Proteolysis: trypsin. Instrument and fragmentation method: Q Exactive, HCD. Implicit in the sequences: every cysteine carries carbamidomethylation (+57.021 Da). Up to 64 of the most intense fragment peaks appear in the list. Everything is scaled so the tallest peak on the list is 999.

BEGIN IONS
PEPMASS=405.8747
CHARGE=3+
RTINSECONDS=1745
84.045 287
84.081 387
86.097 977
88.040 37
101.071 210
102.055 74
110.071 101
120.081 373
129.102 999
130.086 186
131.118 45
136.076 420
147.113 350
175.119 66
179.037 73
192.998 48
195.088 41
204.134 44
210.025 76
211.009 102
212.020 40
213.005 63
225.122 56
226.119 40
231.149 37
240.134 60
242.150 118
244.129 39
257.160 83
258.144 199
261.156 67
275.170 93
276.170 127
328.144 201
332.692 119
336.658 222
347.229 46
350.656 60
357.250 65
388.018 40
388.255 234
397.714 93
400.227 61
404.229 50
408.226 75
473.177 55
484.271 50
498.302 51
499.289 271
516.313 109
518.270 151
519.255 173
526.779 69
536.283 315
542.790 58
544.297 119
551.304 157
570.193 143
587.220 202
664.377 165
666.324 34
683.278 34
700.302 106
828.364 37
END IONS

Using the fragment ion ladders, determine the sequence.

The 3+ precursor ion, m/z 405.8747, has neutral mass 1214.602 Da.

Here is the y series, read from the C-terminus and starting from water plus a proton (19.018):
y1 147.113: +128.095 = K
y2 275.170: +128.057 = Q
y3 388.255: +113.085 = L/I
y4 516.313: +128.058 = Q
From the last y ion to the intact peptide (MH+): 699.30 = a gap, left open

b-ion series, N-terminus onward, starting at 1.007 (a proton):
b? 473.177: +472.170 = a gap, left open
b? 587.220: +114.043 = N
b? 700.302: +113.082 = L/I
b? 828.364: +128.062 = Q
From the final b ion to the full peptide (MH+, water subtracted): 369.23 = a gap, left open

From these steps alone: {472.170}NLQLQK. Mass does not tell L from I, so L stands for either.

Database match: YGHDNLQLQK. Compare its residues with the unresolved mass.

472.170 = YGHD (calculated 472.171)
The whole peptide comes to 1214.604 Da, against 1214.602 measured.

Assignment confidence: 99%
Fragment ions: y1 +K 147.113, y2 +Q 275.170, y3 +L 388.255, y4 +Q 516.313, y9++ 526.779, b4 473.177, b5 +N 587.220, b6 +L 700.302, b6++ 350.656, b7 +Q 828.364, y1-H2O 129.102, y1-NH3 130.086, y2-H2O 257.160, y2-NH3 258.144, y4-H2O 498.302, y4-NH3 499.289, b5-NH3 570.193, b6-NH3 683.278, internal GH 195.088, internal LQ 242.150, imm Q-NH3 84.045, imm K-NH3 84.081, imm L/I 86.097, imm D 88.040, imm Q 101.071, imm H 110.071, imm Y 136.076